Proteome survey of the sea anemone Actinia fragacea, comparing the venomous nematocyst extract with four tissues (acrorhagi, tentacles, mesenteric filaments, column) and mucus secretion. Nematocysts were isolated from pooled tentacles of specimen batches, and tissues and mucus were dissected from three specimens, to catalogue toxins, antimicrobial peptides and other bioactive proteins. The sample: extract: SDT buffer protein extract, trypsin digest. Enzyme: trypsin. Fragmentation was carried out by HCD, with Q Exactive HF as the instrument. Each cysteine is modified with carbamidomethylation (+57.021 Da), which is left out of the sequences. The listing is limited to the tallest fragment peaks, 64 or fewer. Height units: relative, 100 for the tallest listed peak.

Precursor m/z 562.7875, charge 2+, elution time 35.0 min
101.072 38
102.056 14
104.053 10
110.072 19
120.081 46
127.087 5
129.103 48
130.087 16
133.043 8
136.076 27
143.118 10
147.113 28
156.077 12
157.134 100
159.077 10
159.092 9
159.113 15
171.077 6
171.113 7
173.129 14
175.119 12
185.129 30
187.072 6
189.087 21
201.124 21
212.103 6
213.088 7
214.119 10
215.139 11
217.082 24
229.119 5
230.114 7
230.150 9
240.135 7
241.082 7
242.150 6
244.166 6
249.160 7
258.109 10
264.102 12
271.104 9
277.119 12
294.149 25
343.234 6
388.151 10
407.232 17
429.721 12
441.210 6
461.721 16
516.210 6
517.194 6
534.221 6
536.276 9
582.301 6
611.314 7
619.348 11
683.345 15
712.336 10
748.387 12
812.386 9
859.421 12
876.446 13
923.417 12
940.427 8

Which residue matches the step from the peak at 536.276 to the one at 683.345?
Gap 147.069: phenylalanine (F), residue mass 147.068.

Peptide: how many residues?
Residue count: 9.

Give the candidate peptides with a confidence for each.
{"AIQEFEIM(+15.99)K": 0.99}

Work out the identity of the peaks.
101.07 = imm Q, 102.06 = imm E, 104.05 = imm M, 120.08 = imm F, 129.10 = y1-H2O, 130.09 = y1-NH3, 147.11 = y1, 157.13 = a2, 185.13 = b2, 230.15 = y2-CH4SO, 277.12 = y2-NH3, 294.15 = y2, 343.23 = y3-CH4SO, 407.23 = y3, 461.72 = y7-H2O++, 534.22 = internal QEFE, 536.28 = y4, 619.35 = y5-CH4SO, 683.35 = y5, 748.39 = y6-CH4SO, 812.39 = y6, 876.45 = y7-CH4SO, 923.42 = y7-NH3

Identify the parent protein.
Death-associated protein kinase 3-like (LOC116288077, A0A6P8H5A6, Actinia tenebrosa), residues 66 to 74.

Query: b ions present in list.
b2.

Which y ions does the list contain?
y1, y2, y3, y4, y5 and y6.